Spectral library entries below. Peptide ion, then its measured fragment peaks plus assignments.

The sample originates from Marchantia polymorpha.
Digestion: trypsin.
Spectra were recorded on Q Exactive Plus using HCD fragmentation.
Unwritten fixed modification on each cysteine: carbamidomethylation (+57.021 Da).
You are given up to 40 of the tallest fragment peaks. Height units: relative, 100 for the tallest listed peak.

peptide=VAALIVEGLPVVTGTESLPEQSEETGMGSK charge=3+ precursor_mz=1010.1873
- 142.173=5.26
- 147.112=4.66 y1
- 171.112=7.92 b2
- 197.128=6.71 internal-PV
- 227.102=8.37 internal-PE
- 242.149=20.14 b3
- 256.165=5.91 internal-AAL
- 291.166=11.65 y3
- 296.196=6.98 internal-PVV
- 327.239=9.55 a4
- 355.163=7.35 y7^2
- 355.233=25.42 b4
- 369.249=9.31 internal-AALI
- 440.322=4.63 a5
- 454.307=5.77
- 468.318=27.20 b5
- 479.227=5.73 y5
- 567.390=8.12 b6
- 580.274=9.48 y6
- 597.362=4.63
- 640.275=31.25 y12^2
- 654.383=6.23
- 696.429=8.47 b7
- 696.813=4.65 y13^2
- 709.319=7.28 y7
- 753.446=12.55 b8
- 754.467=5.56
- 767.466=10.13
- 838.355=4.43 y8
- 866.541=21.18 b9
- 925.387=10.24 y9
- 1053.436=6.57 y10
- 1192.633=5.29
- 1261.522=5.02 y12-H2O
- 1262.523=5.08 y12-NH3
- 1279.546=100.00 y12
- 1291.653=8.77
- 1292.639=7.21
- 1392.639=6.16 y13
- 1479.667=7.50 y14
How sure: almost certain